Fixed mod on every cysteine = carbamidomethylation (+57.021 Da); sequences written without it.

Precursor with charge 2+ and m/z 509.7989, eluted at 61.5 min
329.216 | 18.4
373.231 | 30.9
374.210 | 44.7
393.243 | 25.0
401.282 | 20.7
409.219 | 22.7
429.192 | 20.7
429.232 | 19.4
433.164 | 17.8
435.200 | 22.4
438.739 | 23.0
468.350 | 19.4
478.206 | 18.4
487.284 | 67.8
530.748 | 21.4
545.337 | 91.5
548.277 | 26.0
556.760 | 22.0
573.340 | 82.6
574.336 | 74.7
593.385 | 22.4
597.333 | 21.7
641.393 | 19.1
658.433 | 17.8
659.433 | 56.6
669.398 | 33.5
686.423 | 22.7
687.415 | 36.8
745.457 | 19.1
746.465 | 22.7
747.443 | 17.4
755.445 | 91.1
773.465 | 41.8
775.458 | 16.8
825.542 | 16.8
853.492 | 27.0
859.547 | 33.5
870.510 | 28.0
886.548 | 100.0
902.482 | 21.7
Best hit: KAPYILSLN (secure, 98%)
Modifications: none
Formula: C48H79N11O13
Bond coverage: 4 of 8
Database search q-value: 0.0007
From protein: L-aspartate oxidase (SAMN05444388_11231, A0A1M5TTA7)
Residues: 499-507
Ions assigned: 374.210 (internal PYI); 429.232 (y4-NH3); 573.340 (b5); 658.433 (a6); 669.398 (b6-NH3); 686.423 (b6); 745.457 (a7); 755.445 (b7-H2O); 773.465 (b7); 886.548 (b8)

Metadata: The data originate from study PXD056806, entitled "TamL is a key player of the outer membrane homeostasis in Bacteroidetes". Source species: Flavobacterium johnsoniae. Recorded for this sample: medium: CYE medium. The protein sample was treated with trypsin for digestion. Instrument | timsTOF Pro.